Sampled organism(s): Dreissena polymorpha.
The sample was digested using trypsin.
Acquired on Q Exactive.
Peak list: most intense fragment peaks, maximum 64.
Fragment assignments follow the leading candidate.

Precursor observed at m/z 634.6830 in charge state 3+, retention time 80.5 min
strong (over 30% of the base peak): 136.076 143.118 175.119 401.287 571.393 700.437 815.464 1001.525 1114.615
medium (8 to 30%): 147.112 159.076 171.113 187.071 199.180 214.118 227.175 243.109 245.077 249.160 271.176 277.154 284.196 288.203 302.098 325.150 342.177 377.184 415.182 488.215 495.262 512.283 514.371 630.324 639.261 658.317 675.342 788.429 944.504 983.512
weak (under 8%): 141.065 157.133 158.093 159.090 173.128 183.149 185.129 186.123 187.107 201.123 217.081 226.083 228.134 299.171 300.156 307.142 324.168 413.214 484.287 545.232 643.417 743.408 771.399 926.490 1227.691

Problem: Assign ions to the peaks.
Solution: 136.08 -> imm. Y; 143.12 -> a(2); 158.09 -> y(1)-NH3; 159.08 -> internal GE-CO; 171.11 -> b(2); 175.12 -> y(1); 186.12 -> internal NV-CO; 187.07 -> internal GE; 199.18 -> internal IL-CO; 214.12 -> internal NV; 217.08 -> internal ED-CO; 227.18 -> internal IL; 243.11 -> internal QN; 245.08 -> internal ED; 249.16 -> internal YI-CO; 271.18 -> a(3); 277.15 -> internal YI; 284.20 -> internal ILG; 288.20 -> y(2); 299.17 -> b(3); 300.16 -> internal LGE; 302.10 -> internal GED; 342.18 -> internal QNV; 377.18 -> internal NVY; 401.29 -> y(3); 413.21 -> b(4); 415.18 -> internal LGED; 484.29 -> a(5); 512.28 -> b(5); 514.37 -> y(4); 571.39 -> y(5); 658.32 -> b(6)-NH3; 675.34 -> b(6); 700.44 -> y(6); 771.40 -> b(7)-NH3; 788.43 -> b(7); 815.46 -> y(7); 926.49 -> y(8)-H2O; 944.50 -> y(8); 983.51 -> y(9)-H2O; 1001.53 -> y(9); 1114.62 -> y(10); 1227.69 -> y(11)

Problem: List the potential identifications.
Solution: GIQNVYILGEDEGLILR 0.99